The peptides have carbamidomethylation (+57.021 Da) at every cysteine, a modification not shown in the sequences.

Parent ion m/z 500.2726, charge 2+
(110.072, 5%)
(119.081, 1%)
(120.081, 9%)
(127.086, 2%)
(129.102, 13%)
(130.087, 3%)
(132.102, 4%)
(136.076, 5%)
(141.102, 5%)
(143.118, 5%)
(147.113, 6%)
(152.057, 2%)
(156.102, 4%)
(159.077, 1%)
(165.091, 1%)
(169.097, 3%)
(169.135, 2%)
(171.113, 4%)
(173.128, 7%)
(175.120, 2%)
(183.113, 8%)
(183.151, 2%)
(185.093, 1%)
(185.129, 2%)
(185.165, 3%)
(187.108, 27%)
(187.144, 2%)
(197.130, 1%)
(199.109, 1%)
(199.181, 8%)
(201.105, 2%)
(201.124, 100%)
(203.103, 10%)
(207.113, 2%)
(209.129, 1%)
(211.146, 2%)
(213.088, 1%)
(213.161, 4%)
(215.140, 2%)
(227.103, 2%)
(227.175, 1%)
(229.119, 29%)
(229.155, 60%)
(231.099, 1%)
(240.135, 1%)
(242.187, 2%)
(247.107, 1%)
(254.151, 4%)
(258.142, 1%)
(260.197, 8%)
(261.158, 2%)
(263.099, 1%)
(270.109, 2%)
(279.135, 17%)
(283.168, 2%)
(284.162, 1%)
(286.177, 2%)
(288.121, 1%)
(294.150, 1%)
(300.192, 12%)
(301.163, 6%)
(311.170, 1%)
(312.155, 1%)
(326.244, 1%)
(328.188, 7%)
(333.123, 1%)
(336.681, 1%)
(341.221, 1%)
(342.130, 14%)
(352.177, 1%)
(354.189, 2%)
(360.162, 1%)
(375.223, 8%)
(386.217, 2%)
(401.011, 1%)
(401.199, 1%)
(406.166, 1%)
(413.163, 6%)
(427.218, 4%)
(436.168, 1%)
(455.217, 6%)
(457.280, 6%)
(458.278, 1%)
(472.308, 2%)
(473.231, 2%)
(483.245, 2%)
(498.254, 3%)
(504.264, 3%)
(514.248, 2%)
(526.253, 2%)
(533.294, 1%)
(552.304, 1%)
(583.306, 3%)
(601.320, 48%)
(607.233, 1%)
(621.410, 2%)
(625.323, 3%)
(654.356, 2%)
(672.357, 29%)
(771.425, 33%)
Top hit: DIVAPEDLK 0.99
Modifications: none
Monoisotopic mass: 998.5284 Da
From protein: Mitochondrial fission 1 protein (fis1, A0A2R8Q8G0)
Location: 7-15
Cleavage: one end was not made by the enzyme
Ions assigned: 129.10 y1-H2O, 130.09 y1-NH3, 141.10 int. AP-CO, 143.12 int. VA-CO, 147.11 y1, 169.10 int. AP, 171.11 int. VA, 185.17 int. IV-CO, 199.11 int. PE-CO, 201.12 a2, 213.16 int. IV, 227.10 int. PE, 229.12 b2, 242.19 y2-H2O, 260.20 y2, 300.19 a3, 301.16 y5²⁺, 328.19 b3, 336.68 y6²⁺, 342.13 int. PED, 375.22 y3, 386.22 y7²⁺, 455.22 int. PEDL, 504.26 y4, 583.31 y5-H2O, 601.32 y5, 625.32 b6, 672.36 y6, 771.43 y7

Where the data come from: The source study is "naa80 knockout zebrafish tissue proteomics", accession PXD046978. The sample was obtained from Danio rerio. Sample details: material: gut; genotype: wild type. The digesting enzyme was trypsin. The mass spectrometer used was Orbitrap Exploris 480, with HCD as the fragmentation method.